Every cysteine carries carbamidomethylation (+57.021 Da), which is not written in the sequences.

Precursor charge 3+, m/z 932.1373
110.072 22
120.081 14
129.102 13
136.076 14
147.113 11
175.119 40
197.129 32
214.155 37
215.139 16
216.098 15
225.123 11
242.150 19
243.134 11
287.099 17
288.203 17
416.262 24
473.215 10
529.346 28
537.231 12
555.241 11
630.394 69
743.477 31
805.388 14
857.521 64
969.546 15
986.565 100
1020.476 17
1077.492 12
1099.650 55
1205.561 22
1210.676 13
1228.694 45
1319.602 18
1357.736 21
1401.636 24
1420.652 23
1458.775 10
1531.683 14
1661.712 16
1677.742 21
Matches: {"QLNDTLHSQGQNTEEIENLTLQIR": "firm, 99%"}
Modifications: none | Formula: C116H192N36O44 | Precursor mass error: +0.3 ppm | Intensity explained: 85% | Measured neutral mass: 2793.390 Da
Interpreted peaks: 175.119 = y1, 288.203 = y2, 416.262 = y3, 529.346 = y4, 630.394 = y5, 743.477 = y6, 857.521 = y7, 986.565 = y8, 1099.650 = y9, 1228.694 = y10, 1357.736 = y11, 1458.775 = y12, 242.150 = b2, 969.546 = y8-NH3, 1210.676 = y10-H2O, 225.123 = b2-NH3, 555.241 = b5-NH3, 805.388 = b7-NH3, 1020.476 = b9-NH3, 1077.492 = b10-NH3, 1205.561 = b11-NH3, 1319.602 = b12-NH3, 1420.652 = b13-NH3, 1677.742 = b15-H2O, 214.155 = a2, 197.129 = TL-H2O internal, 215.139 = TL internal, 216.098 = SQ internal, 243.134 = EI internal, 110.072 = immonium H

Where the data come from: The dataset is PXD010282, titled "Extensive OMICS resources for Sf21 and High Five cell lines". Species in the dataset: Spodoptera frugiperda and Trichoplusia ni. Recorded for this sample: strain: Sf21; material: cells; extract: tryptic peptides, high pH reversed-phase prefractionated; method: MaxQuant Andromeda peak list, HCD FTMS. Protein digestion was performed with trypsin. Note that fragments of known charge are reported as if singly charged.